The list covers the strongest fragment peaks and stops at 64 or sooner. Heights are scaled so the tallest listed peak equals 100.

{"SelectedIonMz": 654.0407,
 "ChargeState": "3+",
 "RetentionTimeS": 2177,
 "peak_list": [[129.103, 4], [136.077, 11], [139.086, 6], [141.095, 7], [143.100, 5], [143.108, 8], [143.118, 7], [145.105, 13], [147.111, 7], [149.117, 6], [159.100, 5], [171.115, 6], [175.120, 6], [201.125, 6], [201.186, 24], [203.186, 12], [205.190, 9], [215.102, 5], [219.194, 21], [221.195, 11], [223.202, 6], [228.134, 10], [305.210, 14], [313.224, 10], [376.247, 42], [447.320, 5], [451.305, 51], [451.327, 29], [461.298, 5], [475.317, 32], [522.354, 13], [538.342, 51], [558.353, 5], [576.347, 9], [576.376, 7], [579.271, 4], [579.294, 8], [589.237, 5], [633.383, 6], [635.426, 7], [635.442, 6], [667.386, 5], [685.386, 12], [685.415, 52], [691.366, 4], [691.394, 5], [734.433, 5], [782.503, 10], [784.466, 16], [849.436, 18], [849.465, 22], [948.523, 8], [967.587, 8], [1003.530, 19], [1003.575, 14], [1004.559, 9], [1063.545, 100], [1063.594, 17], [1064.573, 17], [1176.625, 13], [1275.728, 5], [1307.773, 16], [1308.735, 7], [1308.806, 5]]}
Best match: [+304.2054]-AVTGTDVDIVFSK[+304.2054]
How sure: 99%
Mods: an iTRAQ 8-plex tag on the N-terminus and an iTRAQ 8-plex tag on K13
Precursor error: -6.9 ppm
Matched intensity: 41%
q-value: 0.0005
Source protein: Tubulin polymerization-promoting protein family member 3 (TPPP3, A0ABI7W862)
Protein positions: 49-61
Organism: Felis catus
Assignments:
mz,ion
1063.545,b8
685.415,y3
538.342,y2
376.247,b1
475.317,b2
849.465,b6
305.210,whole tag
1176.625,b9
948.523,b7
576.376,b3
633.383,b4
558.353,b3-18
447.320,a2
734.433,b5
1275.728,b10

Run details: The sample derives from Felis catus. Conditions of this sample: time: 7 days post-infection. Digested with trypsin. Acquisition instrument: TripleTOF 5600.